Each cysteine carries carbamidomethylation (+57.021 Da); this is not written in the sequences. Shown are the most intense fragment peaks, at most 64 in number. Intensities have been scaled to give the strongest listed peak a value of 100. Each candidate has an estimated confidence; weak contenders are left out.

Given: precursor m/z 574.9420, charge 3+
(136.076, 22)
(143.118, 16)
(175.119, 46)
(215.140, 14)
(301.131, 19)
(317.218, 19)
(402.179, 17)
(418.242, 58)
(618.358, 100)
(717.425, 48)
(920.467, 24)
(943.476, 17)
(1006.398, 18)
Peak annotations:
175.119: y1
418.242: y4
618.358: y6
717.425: y7
1006.398: b9
215.140: internal IT
301.131: internal YH
402.179: internal YHT
136.076: imm(Y)
Rank 1: TSYHTPGDM(ox)VSITAAR
Confidence: 0.90
Mods: oxidation on M9
Formula: C72H115N21O26S
Calculated mass: 1721.8043 Da
Error: -0.1 ppm
Bond coverage: 4 of 15
Protein match: Nebulin (Neb, A0A571BF58)
Protein positions: 1374-1389
Observed mass: 1721.804 Da

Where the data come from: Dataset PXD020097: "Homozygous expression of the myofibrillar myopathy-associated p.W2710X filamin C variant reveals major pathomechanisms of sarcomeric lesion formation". The biological material was derived from Mus musculus. Protein digestion was performed with trypsin. The peptides were measured on Q Exactive.